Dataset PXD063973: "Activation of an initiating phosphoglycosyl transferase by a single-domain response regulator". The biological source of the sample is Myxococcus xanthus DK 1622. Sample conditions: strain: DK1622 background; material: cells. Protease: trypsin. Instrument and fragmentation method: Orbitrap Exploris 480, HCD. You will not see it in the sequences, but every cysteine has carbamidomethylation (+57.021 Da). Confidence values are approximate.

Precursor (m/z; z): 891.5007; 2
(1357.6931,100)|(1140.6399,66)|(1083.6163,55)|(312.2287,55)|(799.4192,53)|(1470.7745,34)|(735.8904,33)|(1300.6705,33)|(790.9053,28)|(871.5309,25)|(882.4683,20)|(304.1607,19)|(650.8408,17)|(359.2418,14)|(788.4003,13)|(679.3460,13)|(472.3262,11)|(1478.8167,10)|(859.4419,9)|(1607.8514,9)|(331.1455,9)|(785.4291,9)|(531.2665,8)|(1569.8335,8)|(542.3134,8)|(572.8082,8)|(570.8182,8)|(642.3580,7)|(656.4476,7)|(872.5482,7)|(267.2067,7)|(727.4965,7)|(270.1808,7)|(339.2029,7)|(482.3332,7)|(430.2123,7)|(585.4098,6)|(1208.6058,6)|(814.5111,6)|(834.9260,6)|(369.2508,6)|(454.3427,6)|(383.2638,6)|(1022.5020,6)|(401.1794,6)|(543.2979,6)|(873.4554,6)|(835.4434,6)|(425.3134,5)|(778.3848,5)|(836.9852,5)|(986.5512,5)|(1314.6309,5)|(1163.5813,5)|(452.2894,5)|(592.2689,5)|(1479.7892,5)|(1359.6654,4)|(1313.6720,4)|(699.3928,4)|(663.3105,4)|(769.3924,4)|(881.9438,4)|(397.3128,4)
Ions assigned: [(359.2418, "y3"), (472.3262, "y4"), (585.4098, "y5"), (656.4476, "y6"), (727.4965, "y7"), (814.5111, "y8"), (871.5309, "y9"), (986.5512, "y10"), (1083.6163, "y11"), (542.3134, "y11^2"), (1140.6399, "y12"), (570.8182, "y12^2"), (1300.6705, "y13"), (650.8408, "y13^2"), (1357.6931, "y14"), (679.3460, "y14^2"), (1470.7745, "y15"), (735.8904, "y15^2"), (1569.8335, "y16"), (785.4291, "y16^2"), (312.2287, "b3"), (425.3134, "b4"), (482.3332, "b5"), (642.3580, "b6"), (699.3928, "b7"), (454.3427, "a5"), (270.1808, "internal VLG"), (331.1455, "internal LGC"), (369.2508, "internal AALL"), (383.2638, "internal LVLG"), (430.2123, "internal VLGC")]
Putative peptide: VLVLGCGPDGSAALLLAR (confident, 99%)
Molecular formula: C78H136N22O23S
Precursor error: -0.1 ppm
Share of listed intensity explained: 66%
Cleavages seen: 14 of 17
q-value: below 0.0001
Protein match: Methyltransferase domain-containing protein (MXAN_3190, Q1D7I2)
Protein positions: 43-60
Taxon: Myxococcus xanthus
Observed mass: 1780.987 Da
Likely also present: GTPTHDAEEVSDLIDAYAGSLGGQGGR/3 at m/z 891.75, with y6 531.2665, y9 788.4003, y10 859.4419, y11 1022.5020